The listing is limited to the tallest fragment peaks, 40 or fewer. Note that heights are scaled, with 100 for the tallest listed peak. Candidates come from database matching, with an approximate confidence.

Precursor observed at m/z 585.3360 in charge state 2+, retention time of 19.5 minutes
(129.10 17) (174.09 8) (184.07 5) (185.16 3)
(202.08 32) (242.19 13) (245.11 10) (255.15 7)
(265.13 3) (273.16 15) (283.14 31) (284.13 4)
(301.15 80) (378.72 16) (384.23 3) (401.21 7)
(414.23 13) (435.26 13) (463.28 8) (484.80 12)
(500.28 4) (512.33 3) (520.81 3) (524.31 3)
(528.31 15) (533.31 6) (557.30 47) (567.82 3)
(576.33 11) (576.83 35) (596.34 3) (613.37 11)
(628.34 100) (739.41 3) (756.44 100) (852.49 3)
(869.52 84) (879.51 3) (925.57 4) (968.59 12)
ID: NSVIKAGVRPE
Certainty: high
Chemical formula: C50H88N16O16 | Calculated monoisotopic mass: 1168.6564 Da | Precursor error: +0.9 ppm | Matched intensity: 93% | Order taken from the database: P10-E11
Fragment assignments: [(174.09, "a2"), (184.07, "b2-18"), (202.08, "b2"), (242.19, "internal IK"), (245.11, "y2"), (273.16, "a3"), (283.14, "b3-18"), (284.13, "b3-17"), (301.15, "b3"), (378.72, "y7(2+)"), (384.23, "internal AGVR"), (401.21, "y3"), (414.23, "b4"), (435.26, "y8(2+)"), (463.28, "b9(2+)"), (484.80, "y9(2+)"), (500.28, "y4"), (528.31, "y10(2+)"), (557.30, "y5"), (576.33, "precursor-18(2+)"), (576.83, "precursor-17(2+)"), (596.34, "b6-17"), (613.37, "b6"), (628.34, "y6"), (739.41, "y7-17"), (756.44, "y7"), (852.49, "y8-17"), (869.52, "y8"), (925.57, "b9"), (968.59, "y9")]

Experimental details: Conditions of this sample: run type: standard. Fragmentation method: HCD. Material: synthetic peptides.